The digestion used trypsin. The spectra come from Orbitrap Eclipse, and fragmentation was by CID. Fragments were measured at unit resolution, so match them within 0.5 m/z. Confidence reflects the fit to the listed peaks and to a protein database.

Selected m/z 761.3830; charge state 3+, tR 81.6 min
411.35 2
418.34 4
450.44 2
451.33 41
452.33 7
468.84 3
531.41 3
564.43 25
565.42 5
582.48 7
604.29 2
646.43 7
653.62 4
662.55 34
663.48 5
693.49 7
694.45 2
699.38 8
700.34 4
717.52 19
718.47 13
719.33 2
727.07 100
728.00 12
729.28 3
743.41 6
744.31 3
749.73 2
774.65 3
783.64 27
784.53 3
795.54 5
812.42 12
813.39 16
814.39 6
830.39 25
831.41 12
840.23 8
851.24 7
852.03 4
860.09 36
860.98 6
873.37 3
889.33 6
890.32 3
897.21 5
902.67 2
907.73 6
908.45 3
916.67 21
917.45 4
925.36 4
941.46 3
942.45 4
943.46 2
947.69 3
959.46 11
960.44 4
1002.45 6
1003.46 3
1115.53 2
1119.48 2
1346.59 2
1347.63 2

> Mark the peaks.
{"451.33": "y1 +K[+304.2071]", "564.43": "y2 +L", "693.49": "y3 +E", "411.35": "y4++ +Q", "468.84": "y5++ +D", "662.55": "y8++ +C[+57.0215]NL", "727.07": "y9++ +E", "783.64": "y10++ +I", "840.23": "y11++ +L", "897.21": "y12++ +N", "947.69": "y13++ +T", "604.29": "b5", "717.52": "b6 +L", "830.39": "b7 +I", "959.46": "b8 +E", "1119.48": "b9 +C[+57.0215]", "1346.59": "b11 +NL", "795.54": "b13++ +DQ", "860.09": "b14++ +E", "916.67": "b15++ +L", "699.38": "b6-H2O", "812.42": "b7-H2O", "813.39": "b7-NH3", "941.46": "b8-H2O", "942.45": "b8-NH3", "452.33": "y1 M+1", "565.42": "y2 M+1", "694.45": "y3 M+1", "814.39": "b7-NH3 M+1", "831.41": "b7 M+1", "943.46": "b8-NH3 M+1", "960.44": "b8 M+1", "1347.63": "b11 M+1"}

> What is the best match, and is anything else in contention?
SWDTNLIEC[+57.0215]NLDQELK[+304.2071] (confident, 99%)